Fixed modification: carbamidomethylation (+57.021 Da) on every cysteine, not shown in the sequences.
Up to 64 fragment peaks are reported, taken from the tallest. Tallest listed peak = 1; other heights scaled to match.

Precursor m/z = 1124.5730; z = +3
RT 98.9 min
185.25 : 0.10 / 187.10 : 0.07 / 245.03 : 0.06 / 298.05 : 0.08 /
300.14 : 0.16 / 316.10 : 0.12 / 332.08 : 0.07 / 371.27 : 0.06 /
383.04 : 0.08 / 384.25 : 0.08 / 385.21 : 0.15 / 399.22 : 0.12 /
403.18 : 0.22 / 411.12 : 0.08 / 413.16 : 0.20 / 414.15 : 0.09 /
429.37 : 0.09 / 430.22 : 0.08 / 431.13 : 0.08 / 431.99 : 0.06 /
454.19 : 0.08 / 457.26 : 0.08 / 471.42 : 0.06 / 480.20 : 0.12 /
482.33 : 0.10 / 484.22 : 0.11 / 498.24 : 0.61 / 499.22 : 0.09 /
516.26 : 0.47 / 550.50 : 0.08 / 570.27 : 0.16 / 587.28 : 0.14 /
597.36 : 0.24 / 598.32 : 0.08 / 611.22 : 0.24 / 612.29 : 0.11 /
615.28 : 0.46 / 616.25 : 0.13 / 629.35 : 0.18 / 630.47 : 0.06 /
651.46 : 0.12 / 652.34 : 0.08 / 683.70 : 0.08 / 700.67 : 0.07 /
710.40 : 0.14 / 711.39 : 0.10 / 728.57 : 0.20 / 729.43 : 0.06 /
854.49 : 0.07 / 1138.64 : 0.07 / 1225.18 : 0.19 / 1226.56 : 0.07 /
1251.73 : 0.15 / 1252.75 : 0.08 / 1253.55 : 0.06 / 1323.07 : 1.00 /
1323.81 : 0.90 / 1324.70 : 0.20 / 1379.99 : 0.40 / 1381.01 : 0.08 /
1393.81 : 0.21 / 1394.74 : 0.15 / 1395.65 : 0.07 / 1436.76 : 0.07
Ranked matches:
#1 VSEDALIPVGAEITADHFIPGQFVDVTGTSTGK - fairly high
PTMs: none | Monoisotopic mass: 3370.6933 Da | Backbone bonds with an ion: 6 of 32 | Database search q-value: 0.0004 | Source protein: Large ribosomal subunit protein uL3 (rplC, A9W4Q1) | Protein positions: 85-117 | Taxon: Methylorubrum extorquens | Neutral mass: 3370.697 Da | Stretches of unproven order: V1-E3, D4-L6, P8-I19, P20-V26, G28-K33
Annotated peaks:
ion	m/z
y_26(2+)	1323.07
b_6	615.28
b_6-H2O	597.36
a_4	403.18
y_14	1393.81
b_7	728.57
y_14+i	1394.74
b_7-H2O	710.40
b_6+i	616.25
y_7	651.46
b_3	316.10
b_5-H2O	484.22
y_6	550.50
b_6-H2O+i	598.32
b_7+i	729.43

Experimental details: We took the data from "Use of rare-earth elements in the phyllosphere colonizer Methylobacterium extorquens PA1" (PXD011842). The biological material was derived from Methylorubrum extorquens PA1. Conditions of this sample: strain: PA1; material: bacterial cells. Enzyme used for proteolysis: trypsin. Recorded with HCD fragmentation (instrument: Orbitrap Fusion). Fragment masses are of low resolution, good to about 0.5 m/z.